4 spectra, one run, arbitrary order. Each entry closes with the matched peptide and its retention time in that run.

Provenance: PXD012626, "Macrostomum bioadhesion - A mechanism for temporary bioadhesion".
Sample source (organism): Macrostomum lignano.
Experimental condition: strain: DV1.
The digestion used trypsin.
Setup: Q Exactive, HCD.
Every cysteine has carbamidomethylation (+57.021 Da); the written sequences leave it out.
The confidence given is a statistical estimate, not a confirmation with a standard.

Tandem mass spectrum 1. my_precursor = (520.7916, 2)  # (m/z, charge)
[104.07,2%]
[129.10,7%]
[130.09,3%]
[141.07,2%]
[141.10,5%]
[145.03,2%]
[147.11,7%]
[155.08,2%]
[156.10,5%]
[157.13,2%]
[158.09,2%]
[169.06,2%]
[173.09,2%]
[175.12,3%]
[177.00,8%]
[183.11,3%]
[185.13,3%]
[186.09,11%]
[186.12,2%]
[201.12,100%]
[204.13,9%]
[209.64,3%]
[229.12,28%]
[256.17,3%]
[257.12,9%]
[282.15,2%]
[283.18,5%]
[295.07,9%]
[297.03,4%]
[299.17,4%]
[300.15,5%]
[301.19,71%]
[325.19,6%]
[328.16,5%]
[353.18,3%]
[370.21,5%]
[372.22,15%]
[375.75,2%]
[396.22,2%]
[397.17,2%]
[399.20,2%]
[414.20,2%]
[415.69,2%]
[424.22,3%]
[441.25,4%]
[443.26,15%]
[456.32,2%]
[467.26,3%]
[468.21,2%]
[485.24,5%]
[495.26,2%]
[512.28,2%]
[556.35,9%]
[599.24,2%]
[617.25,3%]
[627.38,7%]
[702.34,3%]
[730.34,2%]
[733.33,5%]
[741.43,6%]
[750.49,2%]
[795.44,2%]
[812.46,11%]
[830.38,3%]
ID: DIANAIAAPGK
Assignment confidence: 99%
Fragment annotation:
[104.07,2%] = ?
[129.10,7%] = y1-H2O
[130.09,3%] = y1-NH3
[141.07,2%] = ?
[141.10,5%] = ?
[145.03,2%] = ?
[147.11,7%] = y1
[155.08,2%] = int. PG
[156.10,5%] = ?
[157.13,2%] = int. IA-CO
[158.09,2%] = int. AN-CO
[169.06,2%] = ?
[173.09,2%] = ?
[175.12,3%] = ?
[177.00,8%] = ?
[183.11,3%] = ?
[185.13,3%] = int. IA
[186.09,11%] = int. AN
[186.12,2%] = y2-H2O
[201.12,100%] = a2
[204.13,9%] = y2
[209.64,3%] = ?
[229.12,28%] = b2
[256.17,3%] = int. AIA
[257.12,9%] = int. ANA
[282.15,2%] = b3-H2O
[283.18,5%] = y3-H2O
[295.07,9%] = ?
[297.03,4%] = ?
[299.17,4%] = int. IAN
[300.15,5%] = b3
[301.19,71%] = y3
[325.19,6%] = ?
[328.16,5%] = ?
[353.18,3%] = ?
[370.21,5%] = int. IANA
[372.22,15%] = y4
[375.75,2%] = ?
[396.22,2%] = ?
[397.17,2%] = b4-NH3
[399.20,2%] = ?
[414.20,2%] = b4
[415.69,2%] = ?
[424.22,3%] = ?
[441.25,4%] = ?
[443.26,15%] = y5
[456.32,2%] = ?
[467.26,3%] = ?
[468.21,2%] = b5-NH3
[485.24,5%] = b5
[495.26,2%] = ?
[512.28,2%] = parent-NH3^2
[556.35,9%] = y6
[599.24,2%] = ?
[617.25,3%] = ?
[627.38,7%] = y7
[702.34,3%] = ?
[730.34,2%] = ?
[733.33,5%] = ?
[741.43,6%] = y8
[750.49,2%] = ?
[795.44,2%] = y9-NH3
[812.46,11%] = y9
[830.38,3%] = ?
Eluted at 31.8 min

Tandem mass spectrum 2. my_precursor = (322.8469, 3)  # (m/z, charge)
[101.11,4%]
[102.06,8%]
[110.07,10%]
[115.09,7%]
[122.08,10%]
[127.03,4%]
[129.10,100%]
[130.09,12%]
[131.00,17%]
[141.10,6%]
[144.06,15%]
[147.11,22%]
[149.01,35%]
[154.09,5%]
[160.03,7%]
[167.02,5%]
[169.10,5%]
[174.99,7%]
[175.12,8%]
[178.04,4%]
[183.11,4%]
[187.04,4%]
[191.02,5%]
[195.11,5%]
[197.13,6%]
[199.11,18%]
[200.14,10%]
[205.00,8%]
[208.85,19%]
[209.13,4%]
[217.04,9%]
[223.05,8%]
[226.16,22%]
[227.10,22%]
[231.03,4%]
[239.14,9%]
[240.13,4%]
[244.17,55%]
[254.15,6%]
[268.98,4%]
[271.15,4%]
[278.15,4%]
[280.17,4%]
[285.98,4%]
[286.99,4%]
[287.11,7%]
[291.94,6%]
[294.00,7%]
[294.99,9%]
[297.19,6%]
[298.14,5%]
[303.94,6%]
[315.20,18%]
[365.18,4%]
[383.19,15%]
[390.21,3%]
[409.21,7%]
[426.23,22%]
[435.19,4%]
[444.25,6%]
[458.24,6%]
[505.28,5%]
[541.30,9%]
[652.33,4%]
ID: AKPEPEAPK
Assignment confidence: 99%
Fragment annotation:
[101.11,4%] = imm K
[102.06,8%] = imm E
[110.07,10%] = ?
[115.09,7%] = ?
[122.08,10%] = ?
[127.03,4%] = ?
[129.10,100%] = y1-H2O
[130.09,12%] = y1-NH3
[131.00,17%] = ?
[141.10,6%] = ?
[144.06,15%] = ?
[147.11,22%] = y1
[149.01,35%] = ?
[154.09,5%] = ?
[160.03,7%] = ?
[167.02,5%] = ?
[169.10,5%] = ?
[174.99,7%] = ?
[175.12,8%] = ?
[178.04,4%] = ?
[183.11,4%] = b2-NH3
[187.04,4%] = ?
[191.02,5%] = ?
[195.11,5%] = ?
[197.13,6%] = ?
[199.11,18%] = ?
[200.14,10%] = b2
[205.00,8%] = ?
[208.85,19%] = ?
[209.13,4%] = ?
[217.04,9%] = ?
[223.05,8%] = ?
[226.16,22%] = y2-H2O
[227.10,22%] = ?
[231.03,4%] = ?
[239.14,9%] = ?
[240.13,4%] = ?
[244.17,55%] = y2
[254.15,6%] = ?
[268.98,4%] = ?
[271.15,4%] = y5^2
[278.15,4%] = ?
[280.17,4%] = b3-NH3
[285.98,4%] = ?
[286.99,4%] = ?
[287.11,7%] = ?
[291.94,6%] = ?
[294.00,7%] = ?
[294.99,9%] = ?
[297.19,6%] = b3
[298.14,5%] = int. PEA
[303.94,6%] = ?
[315.20,18%] = y3
[365.18,4%] = ?
[383.19,15%] = ?
[390.21,3%] = ?
[409.21,7%] = b4-NH3
[426.23,22%] = b4
[435.19,4%] = ?
[444.25,6%] = y4
[458.24,6%] = ?
[505.28,5%] = b5-H2O
[541.30,9%] = y5
[652.33,4%] = b6
Eluted at 14.3 min

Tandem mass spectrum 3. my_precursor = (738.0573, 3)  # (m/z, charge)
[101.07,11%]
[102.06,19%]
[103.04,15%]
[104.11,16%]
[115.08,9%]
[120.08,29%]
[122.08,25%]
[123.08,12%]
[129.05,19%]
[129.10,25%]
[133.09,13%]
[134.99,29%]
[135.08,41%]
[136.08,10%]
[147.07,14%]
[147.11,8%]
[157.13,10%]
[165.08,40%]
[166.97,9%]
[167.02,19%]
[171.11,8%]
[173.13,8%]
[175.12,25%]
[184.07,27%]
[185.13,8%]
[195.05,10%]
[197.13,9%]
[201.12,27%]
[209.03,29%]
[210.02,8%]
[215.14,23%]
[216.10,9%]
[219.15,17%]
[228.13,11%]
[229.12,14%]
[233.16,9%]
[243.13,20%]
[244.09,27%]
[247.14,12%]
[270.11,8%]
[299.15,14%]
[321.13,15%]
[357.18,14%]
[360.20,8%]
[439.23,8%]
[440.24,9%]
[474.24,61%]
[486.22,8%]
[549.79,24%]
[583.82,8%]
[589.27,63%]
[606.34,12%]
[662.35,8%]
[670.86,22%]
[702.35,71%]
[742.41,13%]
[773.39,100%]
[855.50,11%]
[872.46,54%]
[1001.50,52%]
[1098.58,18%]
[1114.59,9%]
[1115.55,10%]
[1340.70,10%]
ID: KKLEQDINELEVALDNANR
Assignment confidence: 99%
Fragment annotation:
[101.07,11%] = imm Q
[102.06,19%] = imm E
[103.04,15%] = ?
[104.11,16%] = ?
[115.08,9%] = ?
[120.08,29%] = ?
[122.08,25%] = ?
[123.08,12%] = ?
[129.05,19%] = ?
[129.10,25%] = b2^2
[133.09,13%] = ?
[134.99,29%] = ?
[135.08,41%] = ?
[136.08,10%] = ?
[147.07,14%] = ?
[147.11,8%] = ?
[157.13,10%] = int. AL-CO
[165.08,40%] = ?
[166.97,9%] = ?
[167.02,19%] = ?
[171.11,8%] = int. VA
[173.13,8%] = ?
[175.12,25%] = y1
[184.07,27%] = ?
[185.13,8%] = int. AL
[195.05,10%] = ?
[197.13,9%] = ?
[201.12,27%] = int. DI-CO
[209.03,29%] = ?
[210.02,8%] = ?
[215.14,23%] = int. LE-CO
[216.10,9%] = int. QD-CO
[219.15,17%] = ?
[228.13,11%] = int. IN
[229.12,14%] = int. DI
[233.16,9%] = ?
[243.13,20%] = int. LE
[244.09,27%] = int. QD
[247.14,12%] = ?
[270.11,8%] = ?
[299.15,14%] = ?
[321.13,15%] = ?
[357.18,14%] = int. QDI
[360.20,8%] = y3
[439.23,8%] = ?
[440.24,9%] = ?
[474.24,61%] = y4
[486.22,8%] = int. LEQD
[549.79,24%] = b9^2
[583.82,8%] = ?
[589.27,63%] = y5
[606.34,12%] = b10^2
[662.35,8%] = b11-NH3^2
[670.86,22%] = b11^2
[702.35,71%] = y6
[742.41,13%] = b6
[773.39,100%] = y7
[855.50,11%] = b7
[872.46,54%] = y8
[1001.50,52%] = y9
[1098.58,18%] = b9
[1114.59,9%] = y10
[1115.55,10%] = ?
[1340.70,10%] = b11
Eluted at 48.3 min

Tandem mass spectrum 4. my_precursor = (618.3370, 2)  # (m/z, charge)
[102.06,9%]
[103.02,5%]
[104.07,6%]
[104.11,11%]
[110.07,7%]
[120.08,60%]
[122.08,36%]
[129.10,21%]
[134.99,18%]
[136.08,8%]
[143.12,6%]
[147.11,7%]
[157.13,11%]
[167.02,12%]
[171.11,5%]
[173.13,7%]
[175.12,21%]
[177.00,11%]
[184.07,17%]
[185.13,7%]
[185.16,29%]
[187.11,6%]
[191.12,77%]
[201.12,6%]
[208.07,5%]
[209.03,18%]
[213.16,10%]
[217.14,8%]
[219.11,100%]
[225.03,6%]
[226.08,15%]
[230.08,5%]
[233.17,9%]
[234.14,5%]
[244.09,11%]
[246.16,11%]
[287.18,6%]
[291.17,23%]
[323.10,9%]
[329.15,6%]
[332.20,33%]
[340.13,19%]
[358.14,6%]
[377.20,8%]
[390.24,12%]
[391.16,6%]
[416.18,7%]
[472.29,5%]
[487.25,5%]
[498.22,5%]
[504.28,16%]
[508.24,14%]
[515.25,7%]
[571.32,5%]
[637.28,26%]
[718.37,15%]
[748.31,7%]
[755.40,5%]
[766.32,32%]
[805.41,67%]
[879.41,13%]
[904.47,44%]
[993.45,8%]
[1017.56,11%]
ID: AFIVSVDNVGSK
Assignment confidence: 99%
Fragment annotation:
[102.06,9%] = ?
[103.02,5%] = ?
[104.07,6%] = ?
[104.11,11%] = ?
[110.07,7%] = ?
[120.08,60%] = imm F
[122.08,36%] = ?
[129.10,21%] = y1-H2O
[134.99,18%] = ?
[136.08,8%] = ?
[143.12,6%] = ?
[147.11,7%] = y1
[157.13,11%] = ?
[167.02,12%] = ?
[171.11,5%] = ?
[173.13,7%] = ?
[175.12,21%] = ?
[177.00,11%] = ?
[184.07,17%] = ?
[185.13,7%] = ?
[185.16,29%] = int. IV-CO
[187.11,6%] = int. VS
[191.12,77%] = a2
[201.12,6%] = ?
[208.07,5%] = ?
[209.03,18%] = ?
[213.16,10%] = int. IV
[217.14,8%] = ?
[219.11,100%] = b2
[225.03,6%] = ?
[226.08,15%] = ?
[230.08,5%] = int. DN
[233.17,9%] = ?
[234.14,5%] = y2
[244.09,11%] = ?
[246.16,11%] = ?
[287.18,6%] = ?
[291.17,23%] = y3
[323.10,9%] = ?
[329.15,6%] = int. VDN
[332.20,33%] = b3
[340.13,19%] = ?
[358.14,6%] = ?
[377.20,8%] = ?
[390.24,12%] = y4
[391.16,6%] = ?
[416.18,7%] = int. SVDN
[472.29,5%] = ?
[487.25,5%] = y5-NH3
[498.22,5%] = ?
[504.28,16%] = y5
[508.24,14%] = ?
[515.25,7%] = ?
[571.32,5%] = ?
[637.28,26%] = ?
[718.37,15%] = y7
[748.31,7%] = ?
[755.40,5%] = ?
[766.32,32%] = ?
[805.41,67%] = y8
[879.41,13%] = ?
[904.47,44%] = y9
[993.45,8%] = ?
[1017.56,11%] = y10
Eluted at 39.7 min